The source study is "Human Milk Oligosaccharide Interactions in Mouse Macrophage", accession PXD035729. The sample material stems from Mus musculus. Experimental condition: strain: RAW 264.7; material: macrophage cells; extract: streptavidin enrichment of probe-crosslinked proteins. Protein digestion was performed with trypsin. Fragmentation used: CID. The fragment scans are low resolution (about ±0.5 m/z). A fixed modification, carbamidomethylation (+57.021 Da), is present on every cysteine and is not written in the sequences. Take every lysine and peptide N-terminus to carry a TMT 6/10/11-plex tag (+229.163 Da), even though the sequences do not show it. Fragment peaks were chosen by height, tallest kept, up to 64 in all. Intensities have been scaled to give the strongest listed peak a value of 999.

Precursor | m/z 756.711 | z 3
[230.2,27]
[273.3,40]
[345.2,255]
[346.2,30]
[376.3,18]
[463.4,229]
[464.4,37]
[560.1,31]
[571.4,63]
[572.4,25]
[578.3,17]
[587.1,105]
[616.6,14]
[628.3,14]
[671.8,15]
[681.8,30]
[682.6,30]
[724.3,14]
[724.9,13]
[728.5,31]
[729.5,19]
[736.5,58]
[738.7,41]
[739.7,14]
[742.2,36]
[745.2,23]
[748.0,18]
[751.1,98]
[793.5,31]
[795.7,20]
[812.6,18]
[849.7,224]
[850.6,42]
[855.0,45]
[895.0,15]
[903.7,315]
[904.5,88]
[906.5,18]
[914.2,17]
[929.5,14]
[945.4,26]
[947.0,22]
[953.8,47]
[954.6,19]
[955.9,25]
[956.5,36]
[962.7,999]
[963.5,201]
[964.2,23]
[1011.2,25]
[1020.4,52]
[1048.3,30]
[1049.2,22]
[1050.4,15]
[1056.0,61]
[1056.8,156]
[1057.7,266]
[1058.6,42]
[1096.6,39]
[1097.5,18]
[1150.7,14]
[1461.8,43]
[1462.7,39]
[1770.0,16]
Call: DPEGQPGGELMLGGTDSK, carrying a sodium ion in place of a proton (+21.982 Da) at an undetermined site
ID confidence: fairly high
Matched peaks:
  463.4 y2+
  736.5 y5+
  793.5 y6+
  1150.7 y9+
  849.7 y15++
  962.7 y17++
  345.2 b1+
  571.4 b3+
  628.3 b4+
  560.1 b9++
  681.8 b11++
  738.7 b12++
  795.7 b14++
  903.7 b16++
  947.0 b17++
  728.5 a5+
  751.1 parent-H2O+++
  464.4 y2+ isotope
  572.4 b3+ isotope